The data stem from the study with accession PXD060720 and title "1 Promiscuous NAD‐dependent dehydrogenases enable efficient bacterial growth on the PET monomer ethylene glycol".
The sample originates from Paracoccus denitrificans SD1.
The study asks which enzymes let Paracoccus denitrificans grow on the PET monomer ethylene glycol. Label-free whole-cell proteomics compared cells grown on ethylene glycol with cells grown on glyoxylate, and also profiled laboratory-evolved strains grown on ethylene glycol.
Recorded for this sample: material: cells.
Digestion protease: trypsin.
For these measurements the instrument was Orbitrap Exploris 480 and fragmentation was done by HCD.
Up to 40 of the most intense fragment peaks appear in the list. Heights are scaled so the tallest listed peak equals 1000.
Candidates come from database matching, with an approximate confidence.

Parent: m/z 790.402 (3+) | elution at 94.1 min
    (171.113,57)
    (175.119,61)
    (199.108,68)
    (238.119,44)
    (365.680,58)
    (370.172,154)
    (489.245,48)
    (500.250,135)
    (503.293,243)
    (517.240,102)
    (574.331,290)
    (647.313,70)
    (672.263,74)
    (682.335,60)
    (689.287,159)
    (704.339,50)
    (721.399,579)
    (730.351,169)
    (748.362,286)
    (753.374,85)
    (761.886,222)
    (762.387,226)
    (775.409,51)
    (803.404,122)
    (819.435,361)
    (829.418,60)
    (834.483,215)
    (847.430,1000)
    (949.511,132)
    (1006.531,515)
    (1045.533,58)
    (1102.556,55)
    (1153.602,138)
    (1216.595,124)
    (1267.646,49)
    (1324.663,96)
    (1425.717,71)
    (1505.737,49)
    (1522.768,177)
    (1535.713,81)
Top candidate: REVDFTVPTGNFGDIFAGSIAR
Est. probability: 99%
Lower-ranked matches: none close
PTMs: none | Molecular formula: C106H161N29O33 | Monoisotopic mass: 2368.1812 Da | Explained intensity: 92% | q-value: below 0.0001 | Protein: Threonine synthase (Pden_4315, A1BA35) | Species: Paracoccus denitrificans
Labelled peaks:
int(PT-CO) 171.113
y1+ 175.119
int(PT) 199.108
b6-H2O++ 365.680
int(PTGN) 370.172
b4+ 500.250
y5+ 503.293
int(PTGNF) 517.240
y6+ 574.331
b5+ 647.313
b12++ 682.335
y7+ 721.399
b6-H2O+ 730.351
b6+ 748.362
y15-NH3++ 753.374
y15++ 761.886
y15++ M+1 762.387
a7+ 819.435
b7-H2O+ 829.418
y8+ 834.483
b7+ 847.430
y9+ 949.511
y10+ 1006.531
b9+ 1045.533
b10+ 1102.556
y11+ 1153.602
b11+ 1216.595
y12+ 1267.646
y13+ 1324.663
y14+ 1425.717
y15-NH3+ 1505.737
y15+ 1522.768
b14+ 1535.713